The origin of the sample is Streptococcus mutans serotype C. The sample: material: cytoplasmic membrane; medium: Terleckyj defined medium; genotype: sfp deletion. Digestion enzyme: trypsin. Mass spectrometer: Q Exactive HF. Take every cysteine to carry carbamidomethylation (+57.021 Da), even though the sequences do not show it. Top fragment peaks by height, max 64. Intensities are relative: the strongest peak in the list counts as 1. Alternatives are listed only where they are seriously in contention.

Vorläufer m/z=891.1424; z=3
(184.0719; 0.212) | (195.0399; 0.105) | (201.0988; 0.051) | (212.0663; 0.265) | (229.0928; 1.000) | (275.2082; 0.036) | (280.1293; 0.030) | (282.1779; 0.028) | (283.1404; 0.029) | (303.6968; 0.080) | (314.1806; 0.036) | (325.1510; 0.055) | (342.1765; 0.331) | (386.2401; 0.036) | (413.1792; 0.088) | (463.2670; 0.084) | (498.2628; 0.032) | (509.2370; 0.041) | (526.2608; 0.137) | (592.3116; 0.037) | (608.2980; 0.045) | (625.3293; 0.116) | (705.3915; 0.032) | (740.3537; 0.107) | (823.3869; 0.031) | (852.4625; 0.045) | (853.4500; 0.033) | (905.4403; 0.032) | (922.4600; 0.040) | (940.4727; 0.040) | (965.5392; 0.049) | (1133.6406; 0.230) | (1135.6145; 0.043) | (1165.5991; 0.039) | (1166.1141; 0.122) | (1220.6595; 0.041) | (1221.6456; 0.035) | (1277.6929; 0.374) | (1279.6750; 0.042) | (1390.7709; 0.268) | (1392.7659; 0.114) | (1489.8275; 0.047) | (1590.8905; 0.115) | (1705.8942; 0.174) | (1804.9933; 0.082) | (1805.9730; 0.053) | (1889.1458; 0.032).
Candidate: NNIPSNNLVDTVIGSPALFLEGMKK [near certain]
Monoisotopic mass: 2670.4051 Da
Precursor error: +0.1 ppm
Intensity explained: 75%
Source protein: Triosephosphate isomerase (tpiA, P72484)
Position in protein: 29-53
Organism: Streptococcus mutans
Precursor neutral mass: 2670.405 Da
Stretches of unproven order: P4-S5, N6-L8, P16-A17, G22-M23
Fragment assignments:
(184.0719; 0.212) "?" | (195.0399; 0.105) "?" | (201.0988; 0.051) "a2" | (212.0663; 0.265) "b2-17" | (229.0928; 1.000) "b2" | (275.2082; 0.036) "y2" | (280.1293; 0.030) "?" | (282.1779; 0.028) "int. PAL" | (283.1404; 0.029) "?" | (303.6968; 0.080) "?" | (314.1806; 0.036) "a3" | (325.1510; 0.055) "b3-17" | (342.1765; 0.331) "b3" | (386.2401; 0.036) "?" | (413.1792; 0.088) "int. PSNN" | (463.2670; 0.084) "y4" | (498.2628; 0.032) "a5" | (509.2370; 0.041) "b5-17" | (526.2608; 0.137) "b5" | (592.3116; 0.037) "y5" | (608.2980; 0.045) "?" | (625.3293; 0.116) "int. PSNNLV" | (705.3915; 0.032) "y6" | (740.3537; 0.107) "?" | (823.3869; 0.031) "?" | (852.4625; 0.045) "y7" | (853.4500; 0.033) "y16^2" | (905.4403; 0.032) "?" | (922.4600; 0.040) "?" | (940.4727; 0.040) "?" | (965.5392; 0.049) "y8" | (1133.6406; 0.230) "y10" | (1135.6145; 0.043) "?" | (1165.5991; 0.039) "?" | (1166.1141; 0.122) "?" | (1220.6595; 0.041) "y11" | (1221.6456; 0.035) "?" | (1277.6929; 0.374) "y12" | (1279.6750; 0.042) "?" | (1390.7709; 0.268) "y13" | (1392.7659; 0.114) "?" | (1489.8275; 0.047) "y14" | (1590.8905; 0.115) "y15" | (1705.8942; 0.174) "y16" | (1804.9933; 0.082) "y17" | (1805.9730; 0.053) "?" | (1889.1458; 0.032) "?".